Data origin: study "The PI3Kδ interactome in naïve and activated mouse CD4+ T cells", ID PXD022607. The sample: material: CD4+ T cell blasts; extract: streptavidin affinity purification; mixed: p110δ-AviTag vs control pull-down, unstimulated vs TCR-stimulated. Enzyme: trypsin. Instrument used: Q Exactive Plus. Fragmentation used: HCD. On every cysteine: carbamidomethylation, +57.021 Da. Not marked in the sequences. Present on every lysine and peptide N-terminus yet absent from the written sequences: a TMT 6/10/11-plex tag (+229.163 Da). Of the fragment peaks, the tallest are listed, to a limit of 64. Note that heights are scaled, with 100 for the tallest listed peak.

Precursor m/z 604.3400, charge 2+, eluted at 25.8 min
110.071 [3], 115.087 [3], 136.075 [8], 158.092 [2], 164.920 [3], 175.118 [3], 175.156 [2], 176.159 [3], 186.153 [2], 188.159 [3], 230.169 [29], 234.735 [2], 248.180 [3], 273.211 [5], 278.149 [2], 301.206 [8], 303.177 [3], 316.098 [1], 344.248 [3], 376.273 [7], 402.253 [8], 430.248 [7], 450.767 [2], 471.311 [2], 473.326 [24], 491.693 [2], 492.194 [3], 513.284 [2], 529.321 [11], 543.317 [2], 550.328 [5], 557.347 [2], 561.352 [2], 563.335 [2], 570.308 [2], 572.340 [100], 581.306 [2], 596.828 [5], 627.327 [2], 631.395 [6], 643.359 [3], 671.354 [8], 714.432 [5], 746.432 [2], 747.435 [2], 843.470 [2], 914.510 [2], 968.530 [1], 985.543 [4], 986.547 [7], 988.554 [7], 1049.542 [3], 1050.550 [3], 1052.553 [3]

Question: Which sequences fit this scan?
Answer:
1. AEM[+15.9949]GTPK: 0.98

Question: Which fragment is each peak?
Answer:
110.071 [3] ?, 115.087 [3] ?, 136.075 [8] ?, 158.092 [2] ?, 164.920 [3] ?, 175.118 [3] ?, 175.156 [2] ?, 176.159 [3] ?, 186.153 [2] ?, 188.159 [3] ?, 230.169 [29] tag ion, 234.735 [2] ?, 248.180 [3] ?, 273.211 [5] a1, 278.149 [2] ?, 301.206 [8] b1, 303.177 [3] ?, 316.098 [1] ?, 344.248 [3] ?, 376.273 [7] y1, 402.253 [8] a2, 430.248 [7] b2, 450.767 [2] ?, 471.311 [2] ?, 473.326 [24] y2, 491.693 [2] ?, 492.194 [3] ?, 513.284 [2] b3-CH4SO, 529.321 [11] ?, 543.317 [2] ?, 550.328 [5] ?, 557.347 [2] y3-NH3, 561.352 [2] ?, 563.335 [2] ?, 570.308 [2] b4-CH4SO, 572.340 [100] prec-CH4SO++, 581.306 [2] ?, 596.828 [5] ?, 627.327 [2] ?, 631.395 [6] y4, 643.359 [3] ?, 671.354 [8] b5-CH4SO, 714.432 [5] y5-CH4SO, 746.432 [2] ?, 747.435 [2] ?, 843.470 [2] y6-CH4SO, 914.510 [2] ?, 968.530 [1] ?, 985.543 [4] ?, 986.547 [7] ?, 988.554 [7] ?, 1049.542 [3] ?, 1050.550 [3] ?, 1052.553 [3] ?

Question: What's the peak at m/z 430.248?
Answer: The peak at m/z 430.248 is the ion b2, which here means the first 2 residues (AE), charge 1+.

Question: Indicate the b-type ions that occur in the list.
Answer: b1 and b2.